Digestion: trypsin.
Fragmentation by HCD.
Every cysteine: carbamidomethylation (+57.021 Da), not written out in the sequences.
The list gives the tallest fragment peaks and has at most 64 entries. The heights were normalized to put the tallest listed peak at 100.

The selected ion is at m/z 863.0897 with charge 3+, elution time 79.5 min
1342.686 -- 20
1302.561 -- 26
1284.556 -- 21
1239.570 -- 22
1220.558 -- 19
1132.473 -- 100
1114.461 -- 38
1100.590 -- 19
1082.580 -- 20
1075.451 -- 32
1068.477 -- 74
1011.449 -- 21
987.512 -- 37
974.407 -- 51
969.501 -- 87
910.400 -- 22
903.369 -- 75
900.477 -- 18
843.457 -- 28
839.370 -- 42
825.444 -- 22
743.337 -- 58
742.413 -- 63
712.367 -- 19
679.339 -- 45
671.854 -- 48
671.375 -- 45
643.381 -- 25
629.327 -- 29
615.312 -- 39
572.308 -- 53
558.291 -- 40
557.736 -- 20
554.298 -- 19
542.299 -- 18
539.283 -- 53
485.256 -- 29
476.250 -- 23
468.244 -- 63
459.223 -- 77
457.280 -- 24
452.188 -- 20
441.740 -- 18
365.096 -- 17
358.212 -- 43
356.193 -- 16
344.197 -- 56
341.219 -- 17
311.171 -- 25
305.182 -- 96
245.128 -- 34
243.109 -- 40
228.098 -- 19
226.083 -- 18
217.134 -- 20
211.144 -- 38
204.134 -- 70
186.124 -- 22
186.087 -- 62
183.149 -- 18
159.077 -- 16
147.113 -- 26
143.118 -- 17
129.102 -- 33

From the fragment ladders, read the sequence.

Precursor m/z 863.0897 at 3+ works out to 2586.247 Da neutral mass.

y series, C-terminal end first, starting from the mass of water plus a proton (19.018):
y1 147.113: +128.095 = K
y2 204.134: +57.021 = G
y3 305.182: +101.048 = T
y4 468.244: +163.062 = Y
y5 539.283: +71.039 = A
y7 743.337: +204.054 = a gap, perhaps G + M(+15.99)
y8 903.369: +160.032 = C(+57.02)
y9 974.407: +71.038 = A
y10 1075.451: +101.044 = T
y11 1132.473: +57.022 = G
Remainder from the last y ion to MH+: 1454.78 = an unresolved gap

Series: b; read from: N-terminus; start: a proton (1.007):
b2 211.144: +210.137 = a gap, perhaps L/I + P
b3 358.212: +147.068 = F
b4 457.280: +99.068 = V
b5 572.308: +115.028 = D
b6 671.375: +99.067 = V
b7 742.413: +71.038 = A
b8 843.457: +101.044 = T
b9 900.477: +57.020 = G
b10 987.512: +87.035 = S
b11 1100.590: +113.078 = L/I

b 1100.590 plus y 1132.473 differs from the neutral mass plus two protons by 355.20 = an unresolved gap

So far the sequence reads [210.137 Da]FVDVATGSL[355.20 Da]GTAC[204.054 Da]AYTGK, with masses in place of the unread parts. Any L could be I.

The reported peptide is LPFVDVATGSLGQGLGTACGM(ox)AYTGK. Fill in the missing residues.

210.137 = LP (calculated 210.137)
355.20 = GQGL (calculated 355.186)
204.054 = GM(ox) (calculated 204.057)
Total: 2586.246 Da calculated, 2586.247 Da from the precursor.

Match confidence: good, 95%
Ions assigned: {"129.102": "y1-H2O", "147.113": "y1", "159.077": "int(TG)", "183.149": "a2", "186.087": "int(GQ)", "186.124": "y2-H2O", "204.134": "y2", "211.144": "b2", "217.134": "int(PF-CO)", "243.109": "int(GQG)", "245.128": "int(PF)", "305.182": "y3", "344.197": "int(PFV)", "356.193": "int(LGQG)", "358.212": "b3", "365.096": "int(CGM(ox))", "452.188": "y8++", "457.280": "b4", "459.223": "int(PFVD)", "468.244": "y4", "539.283": "y5", "554.298": "b5-H2O", "557.736": "y11-H2O++", "558.291": "int(PFVDV)", "572.308": "b5", "629.327": "int(PFVDVA)", "643.381": "a6", "671.375": "b6", "679.339": "y7-CH4SO", "742.413": "b7", "743.337": "y7", "825.444": "b8-H2O", "839.370": "y8-CH4SO", "843.457": "b8", "900.477": "b9", "903.369": "y8", "969.501": "b10-H2O", "974.407": "y9", "987.512": "b10", "1011.449": "y10-CH4SO", "1068.477": "y11-CH4SO", "1075.451": "y10", "1082.580": "b11-H2O", "1100.590": "b11", "1114.461": "y11-H2O", "1132.473": "y11"}